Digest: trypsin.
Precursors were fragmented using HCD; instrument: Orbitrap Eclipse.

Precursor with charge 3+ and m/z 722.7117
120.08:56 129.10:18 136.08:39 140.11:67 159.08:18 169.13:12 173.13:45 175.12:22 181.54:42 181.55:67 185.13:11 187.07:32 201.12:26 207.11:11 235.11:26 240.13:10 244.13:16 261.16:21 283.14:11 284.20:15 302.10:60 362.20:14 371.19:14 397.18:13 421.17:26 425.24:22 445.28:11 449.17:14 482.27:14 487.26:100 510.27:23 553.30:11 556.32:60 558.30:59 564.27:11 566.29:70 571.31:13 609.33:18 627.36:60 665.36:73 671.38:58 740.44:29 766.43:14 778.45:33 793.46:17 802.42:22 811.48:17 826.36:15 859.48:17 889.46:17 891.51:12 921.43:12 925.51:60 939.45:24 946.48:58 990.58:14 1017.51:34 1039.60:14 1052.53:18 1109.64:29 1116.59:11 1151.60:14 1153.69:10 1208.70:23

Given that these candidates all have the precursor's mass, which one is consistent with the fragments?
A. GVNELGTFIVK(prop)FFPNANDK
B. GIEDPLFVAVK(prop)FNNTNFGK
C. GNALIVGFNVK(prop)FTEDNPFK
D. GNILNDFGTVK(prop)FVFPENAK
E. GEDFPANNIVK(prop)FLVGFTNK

Best fit: E
Matched fragment ions of the b and y series: 0 for A, 1 for B, 0 for C, 0 for D and 12 for E.

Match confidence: probable
Matched peaks:
120.08: imm(F)
129.10: y1-H2O
159.08: a2
187.07: b2
261.16: y2
283.14: internal PAN
302.10: b3
362.20: y3
397.18: internal PANN
421.17: a4
445.28: internal K(prop)FL
449.17: b4
510.27: internal PANNI
566.29: y5
609.33: internal PANNIV
665.36: y6
766.43: y13-H2O++
778.45: y7
859.48: y15++
925.51: y8
1109.64: y9
1208.70: y10